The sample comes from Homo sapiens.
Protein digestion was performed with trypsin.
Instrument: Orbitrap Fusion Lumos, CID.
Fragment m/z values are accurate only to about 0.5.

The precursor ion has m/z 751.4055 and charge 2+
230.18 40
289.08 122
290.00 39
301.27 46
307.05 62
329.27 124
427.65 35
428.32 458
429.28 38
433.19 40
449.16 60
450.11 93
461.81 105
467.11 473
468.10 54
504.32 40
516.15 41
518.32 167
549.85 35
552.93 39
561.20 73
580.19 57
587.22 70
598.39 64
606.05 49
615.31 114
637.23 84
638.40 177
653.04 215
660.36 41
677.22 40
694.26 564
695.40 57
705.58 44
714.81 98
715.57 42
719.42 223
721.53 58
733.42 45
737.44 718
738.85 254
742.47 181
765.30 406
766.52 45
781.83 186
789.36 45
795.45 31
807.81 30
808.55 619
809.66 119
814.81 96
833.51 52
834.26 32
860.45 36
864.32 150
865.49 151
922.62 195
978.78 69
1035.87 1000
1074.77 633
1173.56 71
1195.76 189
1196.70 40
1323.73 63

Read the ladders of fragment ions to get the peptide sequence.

Precursor: m/z 751.4055; charge: 2+; neutral mass: 1500.796 Da.

Here is the y series, read from the C-terminus and starting from water plus a proton (19.018):
y2 307.05: +288.03 = a gap consistent with C(+57.02) + Q
y3 467.11: +160.06 = C(+57.02)
y4 580.19: +113.08 = L/I
y5 637.23: +57.04 = G
y6 694.26: +57.03 = G
y7 765.30: +71.04 = A
y8 864.32: +99.02 = V
y? 1173.56: +309.24 = a stretch that the mass alone does not identify
From the final y ion to the whole peptide (MH+): 328.24 = V with the terminal +229.16

Series: b; read from: N-terminus; start: a proton (1.007):
b1 329.27: +328.26 = V with the terminal +229.16
b2 428.32: +99.05 = V
b4 638.40: +210.08 = a gap consistent with L/I + P
b5 737.44: +99.04 = V
b6 808.55: +71.11 = A
b7 865.49: +56.94 = G
b8 922.62: +57.13 = G
b9 1035.87: +113.25 = L/I
b10 1195.76: +159.89 = C(+57.02)
b11 1323.73: +127.97 = Q
Gap from the last b ion to MH+ - H2O: 160.06 = C(+57.02)

What the steps support is (tmt)-VV[gap 210.08]VAGGLC(cam)QC(cam); they leave the rest open. L stands for leucine or isoleucine, which have the same mass.

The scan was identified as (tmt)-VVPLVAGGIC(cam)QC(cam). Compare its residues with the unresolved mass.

210.08: PL, 210.137 by calculation
Total: 1500.800 Da calculated, 1500.796 Da from the precursor.

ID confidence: 99%
What each peak is:
289.08 → y2-H2O
301.27 → a1
307.05 → y2
329.27 → b1
428.32 → b2
429.28 → b2 M+1
449.16 → y3-H2O
450.11 → y3-NH3
467.11 → y3
468.10 → y3 M+1
580.19 → y4
637.23 → y5
638.40 → b4
677.22 → y6-NH3
694.26 → y6
695.40 → y6 M+1
719.42 → b5-H2O
737.44 → b5
742.47 → precursor-H2O 2+
765.30 → y7
808.55 → b6
809.66 → b6 M+1
864.32 → y8
865.49 → b7
922.62 → b8
1035.87 → b9
1173.56 → y11
1195.76 → b10
1196.70 → b10 M+1
1323.73 → b11